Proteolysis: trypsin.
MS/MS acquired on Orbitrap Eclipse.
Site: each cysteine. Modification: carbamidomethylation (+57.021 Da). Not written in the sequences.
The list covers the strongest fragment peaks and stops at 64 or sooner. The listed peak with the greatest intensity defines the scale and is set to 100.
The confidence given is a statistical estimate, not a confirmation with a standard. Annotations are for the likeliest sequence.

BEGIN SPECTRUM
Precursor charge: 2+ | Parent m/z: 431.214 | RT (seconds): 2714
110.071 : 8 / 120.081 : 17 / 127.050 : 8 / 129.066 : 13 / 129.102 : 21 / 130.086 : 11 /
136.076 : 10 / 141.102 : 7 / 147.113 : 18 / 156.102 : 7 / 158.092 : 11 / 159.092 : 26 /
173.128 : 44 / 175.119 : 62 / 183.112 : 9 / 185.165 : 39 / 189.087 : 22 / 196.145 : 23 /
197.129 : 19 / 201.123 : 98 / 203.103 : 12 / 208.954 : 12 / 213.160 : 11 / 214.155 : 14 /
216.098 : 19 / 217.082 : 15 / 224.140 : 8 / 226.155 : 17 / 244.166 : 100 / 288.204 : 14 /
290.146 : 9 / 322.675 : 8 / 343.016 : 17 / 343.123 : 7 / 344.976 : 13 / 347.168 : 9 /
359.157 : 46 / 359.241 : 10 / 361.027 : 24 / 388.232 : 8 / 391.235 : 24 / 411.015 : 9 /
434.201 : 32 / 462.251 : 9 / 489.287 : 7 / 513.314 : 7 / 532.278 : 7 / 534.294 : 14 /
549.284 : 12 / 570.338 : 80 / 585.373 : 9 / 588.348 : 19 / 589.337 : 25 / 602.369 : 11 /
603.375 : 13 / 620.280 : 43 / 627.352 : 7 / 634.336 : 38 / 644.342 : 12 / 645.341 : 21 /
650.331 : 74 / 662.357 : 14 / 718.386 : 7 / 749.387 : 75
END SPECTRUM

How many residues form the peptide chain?
Number of residues: 7.

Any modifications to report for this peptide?
No, none to report.

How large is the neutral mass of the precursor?
Result 860.413 Da; calc: (m/z − 1.00728) × 2.

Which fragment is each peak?
175.119	y1 +R
290.146	y2 +D
347.168	y3 +G
434.201	y4 +S
620.280	y5 +W
158.092	y1-NH3
224.140	b2-H2O
214.155	a2
159.092	imm(W)

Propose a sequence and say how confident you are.
QLWSGDR (very high, 99%)

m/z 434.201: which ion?
The m/z 434.201 peak is y4, meaning the last 4 residues (SGDR), charge 1+.